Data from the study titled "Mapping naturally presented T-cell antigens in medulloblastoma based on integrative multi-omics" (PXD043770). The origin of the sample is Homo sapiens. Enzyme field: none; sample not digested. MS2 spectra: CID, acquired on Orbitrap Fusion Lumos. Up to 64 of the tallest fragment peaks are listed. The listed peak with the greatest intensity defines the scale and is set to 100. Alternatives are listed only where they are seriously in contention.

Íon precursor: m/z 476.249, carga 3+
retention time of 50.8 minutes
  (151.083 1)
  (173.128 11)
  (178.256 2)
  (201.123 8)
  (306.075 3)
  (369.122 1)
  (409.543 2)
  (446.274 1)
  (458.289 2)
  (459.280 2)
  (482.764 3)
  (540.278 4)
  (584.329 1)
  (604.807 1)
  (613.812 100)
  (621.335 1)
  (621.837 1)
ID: TVFDFKTGQIDR (90%)
Calculated mass: 1425.7252 Da
Matched intensity: 89%
Cleavages seen: 3 of 11
Organism: Homo sapiens
Precursor neutral mass: 1425.725 Da
Residues the ladder does not order: T1-V2, F5-R12
Annotated peaks: 173.128 [a2], 201.123 [b2], 409.543 [y10+++], 482.764 [y8++], 540.278 [y9++], 604.807 [y10-H2O++], 613.812 [y10++]